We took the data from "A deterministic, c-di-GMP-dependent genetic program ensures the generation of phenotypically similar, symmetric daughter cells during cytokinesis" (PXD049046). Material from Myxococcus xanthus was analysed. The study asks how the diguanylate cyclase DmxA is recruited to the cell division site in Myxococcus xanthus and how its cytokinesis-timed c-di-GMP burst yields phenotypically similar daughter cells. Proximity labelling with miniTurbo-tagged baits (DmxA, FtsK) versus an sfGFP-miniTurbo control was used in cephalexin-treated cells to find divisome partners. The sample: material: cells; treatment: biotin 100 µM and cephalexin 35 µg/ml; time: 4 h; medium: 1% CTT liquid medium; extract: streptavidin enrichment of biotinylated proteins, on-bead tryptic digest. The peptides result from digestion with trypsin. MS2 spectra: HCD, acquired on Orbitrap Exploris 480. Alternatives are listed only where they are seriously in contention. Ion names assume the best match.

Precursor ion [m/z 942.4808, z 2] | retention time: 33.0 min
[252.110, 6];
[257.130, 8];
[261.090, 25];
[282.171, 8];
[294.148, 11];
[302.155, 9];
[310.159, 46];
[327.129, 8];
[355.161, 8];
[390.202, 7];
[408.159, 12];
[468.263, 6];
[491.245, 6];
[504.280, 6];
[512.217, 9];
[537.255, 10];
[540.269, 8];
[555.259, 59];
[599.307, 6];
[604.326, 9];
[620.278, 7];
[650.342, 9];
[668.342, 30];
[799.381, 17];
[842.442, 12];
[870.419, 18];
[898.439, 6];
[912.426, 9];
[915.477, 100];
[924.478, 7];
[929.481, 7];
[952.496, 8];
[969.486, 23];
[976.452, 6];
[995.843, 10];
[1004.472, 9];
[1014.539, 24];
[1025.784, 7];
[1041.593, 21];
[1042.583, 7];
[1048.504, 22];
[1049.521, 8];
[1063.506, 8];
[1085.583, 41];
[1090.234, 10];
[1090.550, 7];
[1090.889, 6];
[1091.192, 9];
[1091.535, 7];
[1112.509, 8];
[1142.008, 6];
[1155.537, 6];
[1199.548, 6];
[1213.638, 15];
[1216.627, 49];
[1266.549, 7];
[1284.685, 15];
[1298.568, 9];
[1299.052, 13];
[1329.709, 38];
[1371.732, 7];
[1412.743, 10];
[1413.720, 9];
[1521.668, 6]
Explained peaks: 302.155 -> int(MAV), 468.263 -> int(K[+226.0776]L), 491.245 -> y(5), 540.269 -> int(PDVLD), 555.259 -> b(3), 599.307 -> int(K[+226.0776]LM), 604.326 -> y(6), 668.342 -> b(4), 799.381 -> b(5), 842.442 -> y(14)^2, 870.419 -> b(6), 915.477 -> y(9), 969.486 -> b(7), 1014.539 -> y(10), 1049.521 -> b(8)-NH3, 1085.583 -> y(11), 1216.627 -> y(12), 1329.709 -> y(13)
What it could be: {"AEK[+226.0776]LMAVPDVLDAASK": 0.90}
Modified residues: biotinylation on K3
Explained intensity: 50%
Source protein: Biotin synthase (bioB, Q1DCV9)
Protein positions: 98-113
Measured neutral mass: 1882.947 Da
Stretches of unproven order: A1-E2, P8-V10, D12-K16